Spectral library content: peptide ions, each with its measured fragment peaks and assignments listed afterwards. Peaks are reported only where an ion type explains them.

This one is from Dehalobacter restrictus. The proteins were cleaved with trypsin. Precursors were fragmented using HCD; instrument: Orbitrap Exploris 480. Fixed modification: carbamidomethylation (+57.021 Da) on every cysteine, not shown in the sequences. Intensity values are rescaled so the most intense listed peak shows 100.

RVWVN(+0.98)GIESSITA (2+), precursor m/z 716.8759
<peaks>
[191.103 100.0] <y2>
[1111.552 80.6] <b10-H2O>
[1129.561 80.1] <b10>
[826.457 64.6] <b7>
[1214.652 56.2] <a11>
[656.351 53.2] <b5>
[713.372 52.8] <b6>
[541.325 39.3] <b4>
[955.499 39.0] <b8>
[1242.647 33.5] <b11>
[215.139 18.9] <int(IT)>
[1101.568 18.4] <a10>
[1024.522 15.7] <b9-H2O>
[1042.531 15.1] <b9>
[173.092 14.1] <y2-H2O>
[513.330 12.4] <a4>
[798.463 12.0] <a7>
[442.256 12.0] <b3>
[478.254 11.8] <y5>
[469.249 10.0] <b8-H2O++>
[672.351 9.8] <b12++>
[927.504 8.1] <a8>
[302.171 7.7] <int(SIT)>
</peaks>
Probability correct: 99%

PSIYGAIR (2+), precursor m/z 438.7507
<peaks>
[779.441 100.0] <y7>
[579.325 82.0] <y5>
[692.409 50.8] <y6>
[185.092 45.5] <b2>
[157.097 33.2] <a2>
[416.262 31.2] <y4>
[175.119 28.9] <y1>
[167.082 17.7] <b2-H2O>
[136.076 17.1] <Imm-Y>
[280.167 8.8] <b3-H2O>
[292.129 8.2] <int(YGA)>
</peaks>
Probability correct: 99%